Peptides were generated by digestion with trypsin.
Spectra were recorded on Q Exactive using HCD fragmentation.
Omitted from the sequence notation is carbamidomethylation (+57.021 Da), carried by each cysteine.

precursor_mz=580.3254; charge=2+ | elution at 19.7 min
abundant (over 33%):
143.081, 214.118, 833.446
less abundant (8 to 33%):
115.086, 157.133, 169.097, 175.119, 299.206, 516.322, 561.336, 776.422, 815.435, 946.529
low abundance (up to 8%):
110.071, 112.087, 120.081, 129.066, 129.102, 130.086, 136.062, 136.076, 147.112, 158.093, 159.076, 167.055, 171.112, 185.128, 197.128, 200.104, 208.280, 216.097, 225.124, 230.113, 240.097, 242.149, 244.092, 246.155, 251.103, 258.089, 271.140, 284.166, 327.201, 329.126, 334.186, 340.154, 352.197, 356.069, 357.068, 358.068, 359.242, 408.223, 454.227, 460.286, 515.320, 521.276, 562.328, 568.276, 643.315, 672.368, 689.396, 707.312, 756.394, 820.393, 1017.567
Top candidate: AAAIGSQTTLAR
Est. probability: 99%
Theoretical neutral mass: 1158.6357 Da | Bond coverage: 10 of 11 | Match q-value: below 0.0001
Ion assignments: 112.09 = immonium R-NH3 | 115.09 = a(2)+ | 143.08 = b(2)+ | 157.13 = AI-CO internal | 158.09 = y(1)-NH3+ | 171.11 = IG internal | 175.12 = y(1)+ | 185.13 = AI internal | 214.12 = b(3)+ | 216.10 = SQ internal | 230.11 = QT internal | 242.15 = AIG internal | 246.16 = y(2)+ | 299.21 = a(4)+ | 327.20 = b(4)+ | 359.24 = y(3)+ | 408.22 = y(8)-H2O++ | 460.29 = y(4)+ | 561.34 = y(5)+ | 672.37 = y(6)-NH3+ | 689.40 = y(6)+ | 776.42 = y(7)+ | 815.44 = y(8)-H2O+ | 833.45 = y(8)+ | 946.53 = y(9)+ | 1017.57 = y(10)+